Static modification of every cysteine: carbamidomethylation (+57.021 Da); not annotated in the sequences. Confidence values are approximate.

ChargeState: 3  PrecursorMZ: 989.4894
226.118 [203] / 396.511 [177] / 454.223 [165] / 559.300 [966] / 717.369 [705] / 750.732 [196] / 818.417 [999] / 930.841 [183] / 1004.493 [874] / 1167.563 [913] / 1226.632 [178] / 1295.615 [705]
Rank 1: GSPQDLVTKDITDTSIGAYWTSAPGMVR, probability 60%
Measured neutral mass: 2965.446 Da
Peak assignments:
m/z 226.118: int(PQ)
m/z 559.300: y5
m/z 717.369: y7
m/z 818.417: y8
m/z 1004.493: y9
m/z 1167.563: y10
m/z 1295.615: y12

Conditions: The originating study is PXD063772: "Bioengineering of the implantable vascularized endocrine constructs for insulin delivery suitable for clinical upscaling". Species of origin: Homo sapiens. Protein cleavage by trypsin. Measurements were performed with Q Exactive as the instrument.